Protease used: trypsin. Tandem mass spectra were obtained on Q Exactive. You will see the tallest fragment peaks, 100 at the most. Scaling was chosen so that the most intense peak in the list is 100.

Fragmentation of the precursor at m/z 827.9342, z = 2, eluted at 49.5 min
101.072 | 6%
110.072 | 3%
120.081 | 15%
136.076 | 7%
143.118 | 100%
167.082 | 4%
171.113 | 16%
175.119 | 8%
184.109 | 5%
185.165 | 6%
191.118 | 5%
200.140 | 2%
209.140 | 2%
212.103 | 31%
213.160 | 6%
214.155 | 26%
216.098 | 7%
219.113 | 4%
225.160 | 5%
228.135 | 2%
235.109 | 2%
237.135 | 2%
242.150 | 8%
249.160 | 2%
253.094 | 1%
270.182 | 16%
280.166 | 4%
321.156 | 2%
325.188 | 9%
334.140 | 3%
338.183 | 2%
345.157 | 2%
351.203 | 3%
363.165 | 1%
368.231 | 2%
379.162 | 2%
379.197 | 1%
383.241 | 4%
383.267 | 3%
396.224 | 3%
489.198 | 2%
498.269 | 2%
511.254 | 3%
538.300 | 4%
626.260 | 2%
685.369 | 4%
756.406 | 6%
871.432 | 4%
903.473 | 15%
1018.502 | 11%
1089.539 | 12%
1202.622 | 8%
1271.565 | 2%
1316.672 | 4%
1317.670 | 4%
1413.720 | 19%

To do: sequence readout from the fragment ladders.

Precursor neutral mass is 1653.854 Da (m/z 827.9342, charge state 2+).

The y ions, taken from the C-terminus, build up from water plus a proton (19.018):
y1 175.119: +156.101 = R
y2 338.183: +163.064 = Y
y4 538.300: +200.117 = perhaps L/I + S, or T + V (order unknown)
y5 685.369: +147.069 = F
y6 756.406: +71.037 = A
y7 903.473: +147.067 = F
y8 1018.502: +115.029 = D
y9 1089.539: +71.037 = A
y10 1202.622: +113.083 = L/I
y11 1316.672: +114.050 = N
y12 1413.720: +97.048 = P
From the final y ion to the full peptide (MH+): 241.14 = perhaps L/I + Q (order unknown)

b series, N-terminal end first, starting from the mass of a proton (1.007):
b1 171.113: +170.106 = L/I with the terminal +57.02
b2 242.150: +71.037 = A

These singly charged ions give only part of the sequence: (cam)-LAPNLADFAF[gap 200.117]YR. L is written for L/I.

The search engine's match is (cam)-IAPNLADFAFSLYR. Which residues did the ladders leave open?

200.117 = SL (calculated 200.116)
Peptide mass: 1653.851 Da (calculated).

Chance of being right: 90%
Interpreted peaks: 120.081 [immonium F] | 136.076 [immonium Y] | 143.118 [a1] | 171.113 [b1] | 175.119 [y1] | 184.109 [internal PN-CO] | 191.118 [internal FA-CO] | 200.140 [internal NL-CO] | 212.103 [internal PN] | 214.155 [a2] | 219.113 [internal FA] | 228.135 [internal NL] | 235.109 [internal FS] | 242.150 [b2] | 321.156 [y2-NH3] | 325.188 [internal PNL] | 334.140 [internal ADF] | 338.183 [y2] | 396.224 [internal APNL] | 511.254 [internal FSLY] | 538.300 [y4] | 685.369 [y5] | 756.406 [y6] | 903.473 [y7] | 1018.502 [y8] | 1089.539 [y9] | 1202.622 [y10] | 1316.672 [y11] | 1317.670 [y11 iso1] | 1413.720 [y12]